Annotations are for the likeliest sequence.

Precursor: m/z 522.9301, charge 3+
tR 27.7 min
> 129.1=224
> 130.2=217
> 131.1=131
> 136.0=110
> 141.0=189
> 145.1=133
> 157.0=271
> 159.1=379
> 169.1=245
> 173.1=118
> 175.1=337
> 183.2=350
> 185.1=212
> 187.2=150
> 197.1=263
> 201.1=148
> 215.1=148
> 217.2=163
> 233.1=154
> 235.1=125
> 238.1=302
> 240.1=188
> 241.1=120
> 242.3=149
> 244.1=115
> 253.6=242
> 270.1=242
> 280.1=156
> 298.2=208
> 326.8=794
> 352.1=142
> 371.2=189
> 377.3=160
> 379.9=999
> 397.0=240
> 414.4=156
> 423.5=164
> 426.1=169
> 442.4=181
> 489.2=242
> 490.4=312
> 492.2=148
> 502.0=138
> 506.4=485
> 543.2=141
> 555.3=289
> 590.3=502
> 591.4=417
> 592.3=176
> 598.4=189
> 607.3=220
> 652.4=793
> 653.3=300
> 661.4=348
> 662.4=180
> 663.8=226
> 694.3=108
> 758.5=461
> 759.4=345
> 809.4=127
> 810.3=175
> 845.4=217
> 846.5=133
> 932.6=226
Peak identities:
175.1 y1
159.1 y3^2+
809.4 y7
201.1 b2
758.5 b9
379.9 b9^2+
845.4 b10
423.5 b10^2+
661.4 b14^2+
183.2 b2-H2O
414.4 b10-H2O^2+
652.4 b14-H2O^2+
173.1 a2
846.5 b10 M+1
Call: SLLSAGAGTSEEFAAR
Match confidence: 90%
Calculated monoisotopic mass: 1565.7686 Da; Precursor error: -0.1 ppm; Matched intensity: 30%; Bonds covered: 6 of 15; Organism: Mycolicibacterium smegmatis; Measured neutral mass: 1565.768 Da; Order not shown by the fragments: S1-L2, L3-T9, E11-F13

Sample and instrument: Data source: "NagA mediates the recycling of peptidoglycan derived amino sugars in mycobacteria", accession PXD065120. Organism(s): Mycolicibacterium smegmatis. Experimental condition: material: whole cells; medium: Middlebrook 7H9; time: mid-exponential phase (OD600 0.8); genotype: wild type. Peptides were generated by digestion with trypsin. Analysis was carried out on Orbitrap Fusion. Fragments were measured at unit resolution, so match them within 0.5 m/z.